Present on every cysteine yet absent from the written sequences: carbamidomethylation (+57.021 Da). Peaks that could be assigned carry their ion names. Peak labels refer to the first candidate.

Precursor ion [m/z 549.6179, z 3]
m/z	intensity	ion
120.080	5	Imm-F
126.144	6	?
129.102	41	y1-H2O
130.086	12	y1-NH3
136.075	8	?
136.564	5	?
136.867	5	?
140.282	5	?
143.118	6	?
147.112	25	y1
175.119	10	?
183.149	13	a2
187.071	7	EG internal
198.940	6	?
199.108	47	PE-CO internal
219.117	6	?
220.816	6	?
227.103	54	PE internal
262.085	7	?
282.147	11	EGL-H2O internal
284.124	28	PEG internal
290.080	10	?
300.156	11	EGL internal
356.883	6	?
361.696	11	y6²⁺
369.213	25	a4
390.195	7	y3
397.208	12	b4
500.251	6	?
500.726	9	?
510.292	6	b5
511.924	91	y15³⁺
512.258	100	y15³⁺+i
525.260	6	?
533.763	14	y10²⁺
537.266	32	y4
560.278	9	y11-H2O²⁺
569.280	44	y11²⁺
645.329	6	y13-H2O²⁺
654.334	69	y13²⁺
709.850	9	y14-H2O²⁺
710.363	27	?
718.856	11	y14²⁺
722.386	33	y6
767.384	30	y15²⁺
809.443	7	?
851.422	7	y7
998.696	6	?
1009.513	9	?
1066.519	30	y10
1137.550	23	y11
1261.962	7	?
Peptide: IPEGLAGGTEGKFNEK (prob. 99%)
Intensity explained: 84%
Backbone bonds with an ion: 11 of 15
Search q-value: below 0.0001
Order taken from the database: G7-T9, G11-K12, N14-E15

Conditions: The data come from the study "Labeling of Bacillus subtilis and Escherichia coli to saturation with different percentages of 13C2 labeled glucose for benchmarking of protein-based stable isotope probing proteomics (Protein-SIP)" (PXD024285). Species listed for the study: Escherichia coli and Bacillus subtilis subsp. subtilis 6051-HGW. Conditions of this sample: strain: K12; material: cells; medium: M9 minimal medium with glucose; treatment: glucose-2-13C labeling; dose: 0% 13C2 glucose (natural abundance). Protein cleavage by trypsin. MS2 spectra: HCD, acquired on Q Exactive Plus.